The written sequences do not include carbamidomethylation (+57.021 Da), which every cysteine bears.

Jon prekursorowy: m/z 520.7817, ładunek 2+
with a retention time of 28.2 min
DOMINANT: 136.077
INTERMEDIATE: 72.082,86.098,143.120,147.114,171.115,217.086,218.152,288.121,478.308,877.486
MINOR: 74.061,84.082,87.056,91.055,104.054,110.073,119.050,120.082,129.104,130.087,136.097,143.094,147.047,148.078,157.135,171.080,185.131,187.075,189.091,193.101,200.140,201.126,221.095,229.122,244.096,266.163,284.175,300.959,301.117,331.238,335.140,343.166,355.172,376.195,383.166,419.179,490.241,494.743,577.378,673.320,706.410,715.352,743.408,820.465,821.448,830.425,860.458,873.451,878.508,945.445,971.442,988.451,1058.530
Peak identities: 136.077 (Imm-Y); 72.082 (Imm-V); 877.486 (y8); 86.098 (Imm-L/I); 218.152 (y2); 147.114 (y1); 478.308 (y4); 221.095 (b2); 193.101 (a2); 331.238 (y3); 820.465 (y7); 577.378 (y5); 129.104 (y1-H2O); 130.087 (y1-NH3); 87.056 (Imm-N); 84.082 (Imm-K-NH3); 157.135 (int LA-CO); 860.458 (y8-NH3); 335.140 (b3); 343.166 (int NEV); 229.122 (int EV); 244.096 (int NE); 120.082 (Imm-F); 185.131 (int LA); 301.117 (int GNE); 201.126 (y2-NH3); 200.140 (y2-H2O)
Top hit: YGNEVFLAK, probability 99%
Modified residues: none
Calculated monoisotopic mass: 1039.5338 Da
Mass error: +14.4 ppm
Matched intensity: 64%
Bond coverage: 8 of 8
From protein: T-complex protein 1 subunit theta (CCT8, P50990)
Species: Homo sapiens
Specificity: one end was not made by the enzyme
Order not fixed by the main ion series: none

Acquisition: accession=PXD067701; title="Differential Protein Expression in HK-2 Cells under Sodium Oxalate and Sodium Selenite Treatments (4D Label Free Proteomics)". organism=Homo sapiens. Conditions of this sample: strain: HK-2; material: cells. Proteolysis: trypsin. Spectra were acquired by HCD fragmentation; the instrument was Q Exactive.